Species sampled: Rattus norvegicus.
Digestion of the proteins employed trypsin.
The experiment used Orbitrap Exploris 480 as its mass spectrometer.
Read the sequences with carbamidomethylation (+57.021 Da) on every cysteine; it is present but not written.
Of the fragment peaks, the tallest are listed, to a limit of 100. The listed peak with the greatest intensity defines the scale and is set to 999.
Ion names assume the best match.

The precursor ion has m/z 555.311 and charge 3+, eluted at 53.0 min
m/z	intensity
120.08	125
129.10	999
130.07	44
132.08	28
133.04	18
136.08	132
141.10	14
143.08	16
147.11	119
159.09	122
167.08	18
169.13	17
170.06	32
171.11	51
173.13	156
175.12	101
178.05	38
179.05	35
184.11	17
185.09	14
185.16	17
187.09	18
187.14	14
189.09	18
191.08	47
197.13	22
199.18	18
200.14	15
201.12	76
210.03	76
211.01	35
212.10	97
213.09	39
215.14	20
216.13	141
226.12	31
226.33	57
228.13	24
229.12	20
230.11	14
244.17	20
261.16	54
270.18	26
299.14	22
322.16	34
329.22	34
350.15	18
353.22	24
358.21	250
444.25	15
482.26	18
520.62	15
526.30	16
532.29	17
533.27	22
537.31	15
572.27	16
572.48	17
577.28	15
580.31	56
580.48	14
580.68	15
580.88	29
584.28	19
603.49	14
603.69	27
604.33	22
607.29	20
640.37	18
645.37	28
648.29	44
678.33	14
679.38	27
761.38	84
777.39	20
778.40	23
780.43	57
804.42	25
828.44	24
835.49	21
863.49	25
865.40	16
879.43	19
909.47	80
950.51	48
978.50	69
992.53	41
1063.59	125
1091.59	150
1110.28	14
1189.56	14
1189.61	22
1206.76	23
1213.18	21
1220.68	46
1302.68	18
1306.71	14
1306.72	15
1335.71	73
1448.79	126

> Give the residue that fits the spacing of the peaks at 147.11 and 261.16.
Difference 114.05, in line with asparagine (N) (residue mass 114.04).

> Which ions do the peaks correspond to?
120.08,imm F
129.10,y1-H2O
136.08,imm Y
147.11,y1
216.13,b2
261.16,y2
329.22,b3
358.21,y3
444.25,b4
526.30,y5-H2O
532.29,DFLR internal
537.31,y9++
604.33,b10++
780.43,y13-NH3++
804.42,y7
1220.68,y10
1306.72,b11
1335.71,y11
1448.79,y12

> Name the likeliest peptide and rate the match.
{"SKLDFLRPYSVPNK": 0.99}